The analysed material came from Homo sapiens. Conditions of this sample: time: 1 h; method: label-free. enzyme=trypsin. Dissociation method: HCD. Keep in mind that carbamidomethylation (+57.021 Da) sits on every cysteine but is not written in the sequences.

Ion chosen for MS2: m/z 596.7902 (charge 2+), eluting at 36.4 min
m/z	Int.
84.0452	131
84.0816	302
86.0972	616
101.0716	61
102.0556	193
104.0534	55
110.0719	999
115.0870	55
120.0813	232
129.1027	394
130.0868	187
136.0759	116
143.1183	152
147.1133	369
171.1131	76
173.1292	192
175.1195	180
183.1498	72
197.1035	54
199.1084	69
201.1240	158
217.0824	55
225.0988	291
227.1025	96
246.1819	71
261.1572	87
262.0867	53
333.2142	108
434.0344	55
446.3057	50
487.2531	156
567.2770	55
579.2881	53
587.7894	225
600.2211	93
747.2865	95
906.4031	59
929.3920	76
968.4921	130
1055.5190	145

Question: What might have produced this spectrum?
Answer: HSSGCAFLSVK (prob. 0.99)

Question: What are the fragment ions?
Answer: 84.0816: imm(K-NH3), 86.0972: imm(L/I), 110.0719: imm(H), 120.0813: imm(F), 129.1027: y1-H2O, 130.0868: y1-NH3, 147.1133: y1, 173.1292: internal-LS-CO, 197.1035: a2, 201.1240: internal-LS, 225.0988: b2, 246.1819: y2, 333.2142: y3, 587.7894: parent-H2O^2+, 600.2211: b6, 747.2865: b7, 929.3920: b9-H2O, 968.4921: y9, 1055.5190: y10

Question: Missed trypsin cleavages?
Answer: No.

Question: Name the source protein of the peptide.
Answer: Baculoviral IAP repeat-containing protein 5 (BIRC5, O15392), residues 80 to 90.

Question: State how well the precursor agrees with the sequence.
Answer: The theoretical value, m/z 596.7926, yields a relative error of -4.0 ppm.

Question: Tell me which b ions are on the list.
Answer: b2, b6 and b7.